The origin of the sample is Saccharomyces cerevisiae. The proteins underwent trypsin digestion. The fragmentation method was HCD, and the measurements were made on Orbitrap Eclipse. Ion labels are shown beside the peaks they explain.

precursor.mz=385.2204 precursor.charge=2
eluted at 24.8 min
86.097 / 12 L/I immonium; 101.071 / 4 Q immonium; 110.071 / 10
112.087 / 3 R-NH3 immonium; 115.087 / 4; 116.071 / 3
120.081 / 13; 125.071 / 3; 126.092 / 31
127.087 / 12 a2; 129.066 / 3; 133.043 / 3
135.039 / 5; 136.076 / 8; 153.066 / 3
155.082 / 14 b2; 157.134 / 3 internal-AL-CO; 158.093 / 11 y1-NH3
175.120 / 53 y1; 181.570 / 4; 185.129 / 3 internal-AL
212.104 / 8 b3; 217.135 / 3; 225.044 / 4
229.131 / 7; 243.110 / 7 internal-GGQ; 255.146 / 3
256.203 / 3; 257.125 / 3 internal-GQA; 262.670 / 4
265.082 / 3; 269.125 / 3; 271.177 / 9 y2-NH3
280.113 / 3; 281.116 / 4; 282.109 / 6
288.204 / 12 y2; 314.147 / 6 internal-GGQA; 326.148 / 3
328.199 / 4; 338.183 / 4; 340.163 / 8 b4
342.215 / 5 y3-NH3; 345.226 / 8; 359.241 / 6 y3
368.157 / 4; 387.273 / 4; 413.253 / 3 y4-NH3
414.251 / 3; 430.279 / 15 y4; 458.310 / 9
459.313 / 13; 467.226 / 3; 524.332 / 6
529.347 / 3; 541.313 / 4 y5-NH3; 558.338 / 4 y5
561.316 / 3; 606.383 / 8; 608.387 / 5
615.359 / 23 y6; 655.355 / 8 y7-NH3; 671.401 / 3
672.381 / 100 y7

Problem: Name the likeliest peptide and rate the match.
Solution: PGGQAALR, probability 0.99

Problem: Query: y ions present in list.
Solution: y1, y2, y3, y4, y5, y6 and y7.